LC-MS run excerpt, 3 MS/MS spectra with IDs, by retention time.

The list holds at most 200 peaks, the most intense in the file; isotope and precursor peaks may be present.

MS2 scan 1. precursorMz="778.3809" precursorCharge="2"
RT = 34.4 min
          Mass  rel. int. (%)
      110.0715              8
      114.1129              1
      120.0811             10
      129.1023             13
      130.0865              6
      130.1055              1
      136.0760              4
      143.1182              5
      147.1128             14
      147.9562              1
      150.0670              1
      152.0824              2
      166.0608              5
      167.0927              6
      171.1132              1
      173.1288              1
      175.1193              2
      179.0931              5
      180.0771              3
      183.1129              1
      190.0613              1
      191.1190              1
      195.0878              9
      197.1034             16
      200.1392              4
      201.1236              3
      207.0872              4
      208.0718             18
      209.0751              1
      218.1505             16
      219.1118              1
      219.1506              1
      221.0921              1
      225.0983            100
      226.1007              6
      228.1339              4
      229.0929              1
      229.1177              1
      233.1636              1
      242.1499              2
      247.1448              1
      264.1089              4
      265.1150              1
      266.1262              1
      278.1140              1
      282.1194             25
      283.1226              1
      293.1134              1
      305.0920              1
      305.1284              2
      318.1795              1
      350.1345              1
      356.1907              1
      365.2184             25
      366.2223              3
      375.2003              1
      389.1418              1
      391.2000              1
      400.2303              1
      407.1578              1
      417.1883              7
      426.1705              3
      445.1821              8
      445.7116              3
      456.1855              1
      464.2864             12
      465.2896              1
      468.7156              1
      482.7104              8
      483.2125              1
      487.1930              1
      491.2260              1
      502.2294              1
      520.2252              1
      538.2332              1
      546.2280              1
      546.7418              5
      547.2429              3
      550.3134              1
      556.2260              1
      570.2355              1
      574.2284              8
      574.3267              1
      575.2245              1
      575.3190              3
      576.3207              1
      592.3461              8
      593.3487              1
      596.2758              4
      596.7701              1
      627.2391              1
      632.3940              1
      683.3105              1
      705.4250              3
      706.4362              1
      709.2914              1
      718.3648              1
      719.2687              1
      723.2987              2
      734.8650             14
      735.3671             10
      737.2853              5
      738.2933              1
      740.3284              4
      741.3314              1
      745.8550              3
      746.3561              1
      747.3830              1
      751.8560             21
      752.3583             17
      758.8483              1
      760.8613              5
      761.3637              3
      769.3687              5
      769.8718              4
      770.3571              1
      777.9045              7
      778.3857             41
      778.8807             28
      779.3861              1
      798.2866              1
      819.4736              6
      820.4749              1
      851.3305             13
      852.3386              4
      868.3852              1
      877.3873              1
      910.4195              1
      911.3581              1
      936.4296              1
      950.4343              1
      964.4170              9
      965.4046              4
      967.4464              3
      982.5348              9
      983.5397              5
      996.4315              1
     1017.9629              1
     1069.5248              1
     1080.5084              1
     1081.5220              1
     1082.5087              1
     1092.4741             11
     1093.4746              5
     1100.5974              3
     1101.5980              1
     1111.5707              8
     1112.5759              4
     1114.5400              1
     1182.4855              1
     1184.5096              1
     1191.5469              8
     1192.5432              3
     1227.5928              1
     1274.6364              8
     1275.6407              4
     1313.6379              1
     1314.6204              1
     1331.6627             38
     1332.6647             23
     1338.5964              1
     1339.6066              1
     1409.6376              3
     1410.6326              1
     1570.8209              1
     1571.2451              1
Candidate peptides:
1) SHGYEYNIQVFAK (confidence 99%)
Matched peaks: 225.10 is b2, 778.39 is precursor++, 1331.66 is y11, 778.88 is precursor++ M+1, 282.12 is b3, 365.22 is y3, 1332.66 is y11 M+1, 197.10 is a2, 218.15 is y2, 734.87 is y12++, 147.11 is y1, 851.33 is b7, 129.10 is y1-H2O, 464.29 is y4, 1092.47 is b9, 735.37 is y12++ M+1, 120.08 is imm(F), 964.42 is b8, 195.09 is int. HG, 982.53 is y8, 1111.57 is y9, 592.35 is y5, 1274.64 is y10, 574.23 is b5, 482.71 is b8++, 110.07 is imm(H), 1191.55 is b10, 445.18 is b4, 417.19 is a4, 130.09 is y1-NH3, 819.47 is y7, 167.09 is int. HG-CO, 226.10 is b2 M+1, 737.29 is b6, 1093.47 is b9 M+1, 546.74 is b9++, 769.37 is precursor-H2O++, 983.54 is y8 M+1, 207.09 is b2-H2O, 769.87 is precursor-H2O++ M+1, 1275.64 is y10 M+1, 200.14 is y2-H2O, 1112.58 is y9 M+1, 852.34 is b7 M+1, 264.11 is b3-H2O, 596.28 is b10++, 136.08 is imm(Y), 228.13 is int. NI, 547.24 is b9++ M+1, 705.43 is y6, 1192.54 is b10 M+1, 201.12 is y2-NH3, 366.22 is y3 M+1, 426.17 is b7++, 1409.64 is b12, 575.32 is y5-NH3, 242.15 is int. IQ, 593.35 is y5 M+1, 1338.60 is b11, 483.21 is b8++ M+1, 375.20 is int. QVF, 738.29 is b6 M+1, 487.19 is int. HGYE, 1410.63 is b12 M+1, 538.23 is b9-NH3++, 283.12 is b3 M+1, 391.20 is int. YNI, 247.14 is int. VF, 278.11 is int. YN, 1313.64 is y11-H2O, 356.19 is int. NIQ, 1339.61 is b11 M+1, 219.11 is int. FA, 709.29 is a6, 219.15 is int. VF-CO, 465.29 is y4 M+1, 820.47 is y7 M+1, 779.39 is precursor++ M+2, 350.13 is int. GYE, 130.11 is y1-H2O M+1, 221.09 is int. GY, 265.12 is b3-H2O M+1, 546.23 is a5, 407.16 is int. EYN, 191.12 is int. FA-CO, 293.11 is int. YE, 318.18 is int. VFA, 576.32 is y5-NH3 M+1

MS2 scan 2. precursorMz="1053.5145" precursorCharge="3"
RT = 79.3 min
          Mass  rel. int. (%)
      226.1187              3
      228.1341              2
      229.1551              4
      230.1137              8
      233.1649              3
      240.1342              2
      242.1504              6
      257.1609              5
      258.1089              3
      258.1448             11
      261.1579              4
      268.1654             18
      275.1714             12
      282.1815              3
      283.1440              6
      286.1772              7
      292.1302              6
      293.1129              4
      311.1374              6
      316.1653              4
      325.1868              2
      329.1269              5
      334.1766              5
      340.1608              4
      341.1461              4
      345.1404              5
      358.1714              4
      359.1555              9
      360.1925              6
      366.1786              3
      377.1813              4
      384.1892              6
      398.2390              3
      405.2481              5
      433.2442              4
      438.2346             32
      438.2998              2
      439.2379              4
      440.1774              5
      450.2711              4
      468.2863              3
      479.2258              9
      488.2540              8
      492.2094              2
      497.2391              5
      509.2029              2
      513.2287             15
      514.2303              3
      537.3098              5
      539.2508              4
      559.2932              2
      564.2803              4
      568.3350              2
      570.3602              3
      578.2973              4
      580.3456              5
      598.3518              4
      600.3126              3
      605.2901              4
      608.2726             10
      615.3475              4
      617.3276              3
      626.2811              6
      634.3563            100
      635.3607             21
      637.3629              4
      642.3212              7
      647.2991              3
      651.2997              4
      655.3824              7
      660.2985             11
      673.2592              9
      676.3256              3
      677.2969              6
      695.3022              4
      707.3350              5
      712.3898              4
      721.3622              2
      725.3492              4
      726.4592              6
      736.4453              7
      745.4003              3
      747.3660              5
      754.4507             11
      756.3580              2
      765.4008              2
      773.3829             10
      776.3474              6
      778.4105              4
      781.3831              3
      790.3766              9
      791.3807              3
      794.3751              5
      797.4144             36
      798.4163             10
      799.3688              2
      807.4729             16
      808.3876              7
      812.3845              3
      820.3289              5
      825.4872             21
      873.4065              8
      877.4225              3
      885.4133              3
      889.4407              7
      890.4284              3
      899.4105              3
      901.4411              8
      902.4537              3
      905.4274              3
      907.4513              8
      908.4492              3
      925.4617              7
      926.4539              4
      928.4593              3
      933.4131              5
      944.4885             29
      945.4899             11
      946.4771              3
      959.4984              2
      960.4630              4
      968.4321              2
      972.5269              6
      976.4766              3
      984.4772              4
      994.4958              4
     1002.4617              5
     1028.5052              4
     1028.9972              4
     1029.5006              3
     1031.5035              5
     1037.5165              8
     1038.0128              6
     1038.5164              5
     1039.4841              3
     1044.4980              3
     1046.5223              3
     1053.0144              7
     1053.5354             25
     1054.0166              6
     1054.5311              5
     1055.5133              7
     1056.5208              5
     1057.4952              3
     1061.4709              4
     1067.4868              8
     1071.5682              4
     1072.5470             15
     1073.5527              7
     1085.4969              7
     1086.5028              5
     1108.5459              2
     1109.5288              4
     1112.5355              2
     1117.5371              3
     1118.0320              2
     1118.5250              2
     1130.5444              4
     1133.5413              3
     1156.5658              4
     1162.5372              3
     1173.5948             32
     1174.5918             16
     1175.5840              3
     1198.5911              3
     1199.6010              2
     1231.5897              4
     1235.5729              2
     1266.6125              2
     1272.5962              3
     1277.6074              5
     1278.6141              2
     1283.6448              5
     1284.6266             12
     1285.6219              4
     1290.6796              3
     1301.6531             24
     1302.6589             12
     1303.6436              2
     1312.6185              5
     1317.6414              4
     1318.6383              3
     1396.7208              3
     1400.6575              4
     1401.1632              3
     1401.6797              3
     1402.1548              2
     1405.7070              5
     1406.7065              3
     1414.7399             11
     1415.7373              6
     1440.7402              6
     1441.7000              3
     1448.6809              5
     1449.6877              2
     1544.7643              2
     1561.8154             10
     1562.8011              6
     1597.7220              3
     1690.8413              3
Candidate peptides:
1) VSVFYESLC[+57.0215]PASQEFIQTQFYPVYQK (confidence 99%)
Matched peaks: 634.36 is y5, 797.41 is y6, 438.23 is y3, 1173.59 is y9, 944.49 is y7, 1301.65 is y10, 635.36 is y5 M+1, 268.17 is b3-H2O, 1174.59 is y9 M+1, 1072.55 is y8, 513.23 is int. PASQE, 1284.63 is y10-NH3, 1302.66 is y10 M+1, 275.17 is y2, 1414.74 is y11, 660.30 is int. PASQEF, 945.49 is y7 M+1, 258.14 is y2-NH3, 798.42 is y6 M+1, 1561.82 is y12, 907.45 is b8-H2O, 901.44 is y14-NH3++, 1037.52 is y17++, 488.25 is int. PVYQ, 1067.49 is b9-H2O, 230.11 is int. QT, 1055.51 is y8-NH3, 642.32 is y10-H2O++, 1085.50 is b9, 1073.55 is y8 M+1, 286.18 is b3, 925.46 is b8, 292.13 is int. YQ, 1038.01 is y17++ M+1, 360.19 is int. YPV, 242.15 is int. IQ, 311.14 is int. FY, 283.14 is int. FY-CO, 1415.74 is y11 M+1, 384.19 is int. PASQ, 1283.64 is y10-H2O, 794.38 is b7-H2O, 257.16 is y2-H2O, 334.18 is int. SVF, 405.25 is a4, 707.34 is b6-H2O, 329.13 is int. C[+57.0215]PA, 1086.50 is b9 M+1, 1038.52 is y17++ M+2, 1056.52 is y8-NH3 M+1, 497.24 is int. SVFY, 345.14 is int. SQE, 725.35 is b6, 293.11 is int. YE, 578.30 is b5-H2O, 1285.62 is y10-NH3 M+1, 261.16 is int. FI, 439.24 is y3 M+1, 433.24 is b4, 358.17 is int. QTQ, 377.18 is int. TQF, 340.16 is int. QTQ-H2O, 539.25 is int. VFYE, 316.17 is int. SVF-H2O, 1028.51 is y17-H2O++, 1156.57 is y9-NH3, 258.11 is int. QE, 617.33 is y5-NH3, 908.45 is b8-H2O M+1, 812.38 is b7, 514.23 is int. PASQE M+1, 233.16 is int. FI-CO, 1690.84 is y13, 1597.72 is b14, 1396.72 is y11-H2O, 1117.54 is y18++, 492.21 is int. SQEF, 1118.03 is y18++ M+1, 1118.53 is y18++ M+2, 1235.57 is b11-H2O

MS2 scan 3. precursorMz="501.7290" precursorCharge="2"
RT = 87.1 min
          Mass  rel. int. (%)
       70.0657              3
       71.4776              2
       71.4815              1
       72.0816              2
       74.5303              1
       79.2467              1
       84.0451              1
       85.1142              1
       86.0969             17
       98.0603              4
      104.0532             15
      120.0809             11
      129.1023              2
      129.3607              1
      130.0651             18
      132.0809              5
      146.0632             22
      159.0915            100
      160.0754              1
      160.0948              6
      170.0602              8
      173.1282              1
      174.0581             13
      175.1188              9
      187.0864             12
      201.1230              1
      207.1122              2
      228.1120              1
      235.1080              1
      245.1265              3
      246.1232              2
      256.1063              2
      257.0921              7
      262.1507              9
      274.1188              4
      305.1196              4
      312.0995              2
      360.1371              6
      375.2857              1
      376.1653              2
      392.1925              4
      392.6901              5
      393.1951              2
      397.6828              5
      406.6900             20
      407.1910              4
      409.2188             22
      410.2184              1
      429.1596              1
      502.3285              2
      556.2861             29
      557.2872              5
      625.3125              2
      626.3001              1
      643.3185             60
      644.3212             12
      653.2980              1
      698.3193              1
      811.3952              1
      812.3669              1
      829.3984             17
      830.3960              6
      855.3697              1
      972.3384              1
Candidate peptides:
1) [+42.0106]-MWSFFSR (confidence 99%)
Matched peaks: 159.09 is imm(W), 643.32 is y5, 556.29 is y4, 409.22 is y3, 146.06 is a1, 406.69 is y6-NH3++, 829.40 is y6, 104.05 is imm(M), 174.06 is b1, 644.32 is y5 M+1, 120.08 is imm(F), 175.12 is y1, 262.15 is y2, 360.14 is b2, 160.09 is imm(W) M+1, 830.40 is y6 M+1, 557.29 is y4 M+1, 274.12 is int. WS, 392.19 is y3-NH3, 407.19 is y6-NH3++ M+1, 245.13 is y2-NH3, 625.31 is y5-H2O, 256.11 is int. WS-H2O, 393.20 is y3-NH3 M+1, 207.11 is int. SF-CO, 246.12 is int. WS-CO, 235.11 is int. SF, 429.16 is b3-H2O, 410.22 is y3 M+1, 811.40 is y6-H2O, 812.37 is y6-NH3

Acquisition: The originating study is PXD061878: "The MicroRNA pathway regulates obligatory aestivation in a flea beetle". The sample was prepared from Psylliodes chrysocephalus. Conditions of this sample: material: whole body, adult females (pool of 4). Proteins were proteolysed with trypsin. Tandem mass spectra were obtained on Q Exactive by means of HCD fragmentation.